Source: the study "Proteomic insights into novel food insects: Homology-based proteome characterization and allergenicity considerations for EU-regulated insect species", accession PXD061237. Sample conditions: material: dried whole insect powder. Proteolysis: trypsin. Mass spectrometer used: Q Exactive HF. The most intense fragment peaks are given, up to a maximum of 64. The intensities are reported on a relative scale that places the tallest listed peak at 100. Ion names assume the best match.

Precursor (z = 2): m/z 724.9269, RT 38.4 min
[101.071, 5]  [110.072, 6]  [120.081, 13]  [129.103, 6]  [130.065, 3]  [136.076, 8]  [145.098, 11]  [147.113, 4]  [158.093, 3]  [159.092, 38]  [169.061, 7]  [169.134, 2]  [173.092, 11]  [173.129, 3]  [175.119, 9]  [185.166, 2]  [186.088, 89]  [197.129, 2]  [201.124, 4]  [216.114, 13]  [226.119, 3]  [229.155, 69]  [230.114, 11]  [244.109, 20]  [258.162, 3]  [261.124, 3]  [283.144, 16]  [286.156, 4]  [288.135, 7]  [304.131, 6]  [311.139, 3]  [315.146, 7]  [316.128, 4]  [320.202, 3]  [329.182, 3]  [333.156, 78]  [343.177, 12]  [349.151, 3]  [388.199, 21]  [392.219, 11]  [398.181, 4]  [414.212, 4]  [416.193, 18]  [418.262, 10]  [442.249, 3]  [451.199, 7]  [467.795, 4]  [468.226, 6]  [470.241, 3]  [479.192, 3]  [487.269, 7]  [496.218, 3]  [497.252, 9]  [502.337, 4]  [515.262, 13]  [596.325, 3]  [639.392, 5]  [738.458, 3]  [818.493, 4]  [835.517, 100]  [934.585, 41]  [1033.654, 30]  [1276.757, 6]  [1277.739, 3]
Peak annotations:
175.119  y1 +R
502.337  y4 +TLL
639.392  y5 +H
738.458  y6 +V
835.517  y7 +P
418.262  y7²⁺
934.585  y8 +V
467.795  y8²⁺
1033.654  y9 +V
1276.757  y11 +GW
173.092  b2 +TA
230.114  b3 +G
416.193  b4 +W
515.262  b5 +V
158.093  y1-NH3
818.493  y7-NH3
398.181  b4-H2O
497.252  b5-H2O
596.325  b6-H2O
145.098  a2
388.199  a4
487.269  a5
169.134  int. VP-CO
197.129  int. VP
216.114  int. GW-CO
244.109  int. GW
258.162  int. WV-CO
286.156  int. WV
315.146  int. AGW
343.177  int. GWV
414.212  int. AGWV
442.249  int. GWVV
110.072  immonium H
159.092  immonium W
What it could be:
* TAGWVVPVHTLLR	firm
Mods: none
Formula: C68H109N19O16
Monoisotopic mass: 1447.8300 Da
Mass error: +6.4 ppm
Share of listed intensity explained: 54%
Order not fixed by the main ion series: T1-A2, T10-L12